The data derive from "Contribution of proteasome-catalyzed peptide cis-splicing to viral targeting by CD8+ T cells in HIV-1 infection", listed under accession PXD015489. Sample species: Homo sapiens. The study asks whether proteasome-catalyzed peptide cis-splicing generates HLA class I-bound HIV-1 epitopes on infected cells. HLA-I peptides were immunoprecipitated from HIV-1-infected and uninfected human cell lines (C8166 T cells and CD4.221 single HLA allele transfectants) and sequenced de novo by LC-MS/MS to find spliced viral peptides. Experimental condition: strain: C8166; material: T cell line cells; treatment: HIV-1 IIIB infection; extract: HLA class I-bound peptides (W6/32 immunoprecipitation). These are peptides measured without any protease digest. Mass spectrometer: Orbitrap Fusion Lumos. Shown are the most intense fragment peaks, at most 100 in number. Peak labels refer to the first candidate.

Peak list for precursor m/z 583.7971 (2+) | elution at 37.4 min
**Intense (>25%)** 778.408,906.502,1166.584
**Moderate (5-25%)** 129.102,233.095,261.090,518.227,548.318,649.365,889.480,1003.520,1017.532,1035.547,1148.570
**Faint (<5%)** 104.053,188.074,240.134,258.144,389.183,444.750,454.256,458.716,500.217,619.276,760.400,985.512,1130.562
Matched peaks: 548.318 y4 | 649.365 y5 +T | 778.408 y6 +E | 906.502 y7 +K | 1035.547 y8 +E | 261.090 b2 +ME | 389.183 b3 +K | 518.227 b4 +E | 619.276 b5 +T | 985.512 b8 +PLR | 760.400 y6-H2O | 889.480 y7-NH3 | 444.750 y7-H2O^2+ | 1017.532 y8-H2O | 500.217 b4-H2O | 233.095 a2 | 1166.584 prec | 240.134 int EK-H2O | 258.144 int EK | 104.053 imm(M)
Assignment: MEKETPLRY
Confidence in the match: very strong, 99%
Modified residues: none | Chemical formula: C51H83N13O16S | Mass error: -0.4 ppm | Explained intensity: 90% | Cleavages seen: 6 of 8 | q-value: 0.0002 | Taxon: Homo sapiens | Neutral mass: 1165.580 Da